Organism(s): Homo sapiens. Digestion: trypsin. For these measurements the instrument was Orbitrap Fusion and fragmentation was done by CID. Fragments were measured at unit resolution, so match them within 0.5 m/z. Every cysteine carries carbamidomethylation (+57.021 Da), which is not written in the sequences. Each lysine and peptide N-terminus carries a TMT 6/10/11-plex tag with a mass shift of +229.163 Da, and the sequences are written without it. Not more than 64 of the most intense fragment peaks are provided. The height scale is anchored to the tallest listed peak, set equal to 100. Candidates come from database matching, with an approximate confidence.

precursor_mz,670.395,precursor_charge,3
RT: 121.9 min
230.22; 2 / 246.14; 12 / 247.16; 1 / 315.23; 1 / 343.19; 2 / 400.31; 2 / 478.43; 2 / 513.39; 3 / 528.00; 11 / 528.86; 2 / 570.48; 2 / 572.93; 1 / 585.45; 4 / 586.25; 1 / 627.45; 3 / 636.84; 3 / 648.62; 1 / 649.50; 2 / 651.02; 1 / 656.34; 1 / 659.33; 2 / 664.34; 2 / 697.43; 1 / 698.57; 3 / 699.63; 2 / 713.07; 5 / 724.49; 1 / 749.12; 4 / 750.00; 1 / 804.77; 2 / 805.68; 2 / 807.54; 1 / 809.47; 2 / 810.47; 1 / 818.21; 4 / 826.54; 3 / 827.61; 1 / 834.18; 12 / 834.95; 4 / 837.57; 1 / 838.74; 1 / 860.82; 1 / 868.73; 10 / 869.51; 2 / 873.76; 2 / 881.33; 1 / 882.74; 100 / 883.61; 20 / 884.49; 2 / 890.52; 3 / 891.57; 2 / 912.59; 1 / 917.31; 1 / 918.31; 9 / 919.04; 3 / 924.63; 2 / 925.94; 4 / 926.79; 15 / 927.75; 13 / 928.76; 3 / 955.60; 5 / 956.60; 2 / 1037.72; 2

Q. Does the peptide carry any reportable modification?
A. Nope.

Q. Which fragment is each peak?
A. [(246.14, "y2"), (585.45, "y5"), (528.00, "y9++"), (749.12, "y14++"), (805.68, "y15++"), (834.18, "y16++"), (513.39, "b3"), (627.45, "b5"), (698.57, "b6"), (826.54, "b7"), (955.60, "b8"), (713.07, "b12++"), (818.21, "b14++"), (882.74, "b15++"), (918.31, "b16++"), (924.63, "y8-NH3"), (586.25, "y5 isotope"), (827.61, "b7 isotope"), (956.60, "b8 isotope")]

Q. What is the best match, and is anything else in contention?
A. LGIGGAQELSLRPLEAR (confidence 99%)

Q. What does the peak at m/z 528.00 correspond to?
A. m/z 528.00: y9++, the last 9 residues (LSLRPLEAR), charge 2+.

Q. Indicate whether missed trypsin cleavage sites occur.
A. The peptide contains none.

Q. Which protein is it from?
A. Phostensin (PPP1R18, Q6NYC8), residues 154 to 170.